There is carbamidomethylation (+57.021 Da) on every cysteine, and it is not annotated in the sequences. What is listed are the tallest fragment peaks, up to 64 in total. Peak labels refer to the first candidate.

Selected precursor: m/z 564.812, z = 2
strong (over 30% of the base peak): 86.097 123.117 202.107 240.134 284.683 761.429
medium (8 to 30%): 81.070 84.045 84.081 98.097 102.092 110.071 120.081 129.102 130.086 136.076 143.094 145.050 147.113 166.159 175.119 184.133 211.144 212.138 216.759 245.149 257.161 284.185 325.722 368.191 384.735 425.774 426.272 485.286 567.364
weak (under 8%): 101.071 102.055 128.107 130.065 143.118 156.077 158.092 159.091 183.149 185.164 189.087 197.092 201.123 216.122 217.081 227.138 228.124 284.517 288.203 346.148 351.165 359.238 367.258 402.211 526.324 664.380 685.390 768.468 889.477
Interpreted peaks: 175.119 y1 +R | 288.203 y2 +I | 359.238 y3 +A | 664.380 y6 +ASF | 761.429 y7 +P | 889.477 y8 +Q | 240.134 b2 +(+26.02)-VN | 368.191 b3 +Q | 158.092 y1-NH3 | 351.165 b3-NH3 | 98.097 a1 | 212.138 a2 | 84.045 imm Q-NH3 | 86.097 imm L/I | 101.071 imm Q | 120.081 imm F
Best hit: (+26.02)-VNQPASFAIR - likely, 80%
Neutral mass: 1127.609 Da

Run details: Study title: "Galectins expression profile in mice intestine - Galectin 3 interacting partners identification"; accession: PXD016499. Organism of origin: Mus musculus. Sample conditions: strain: C57BL/6; material: jejunum enterocytes. Protease: trypsin. These are HCD spectra.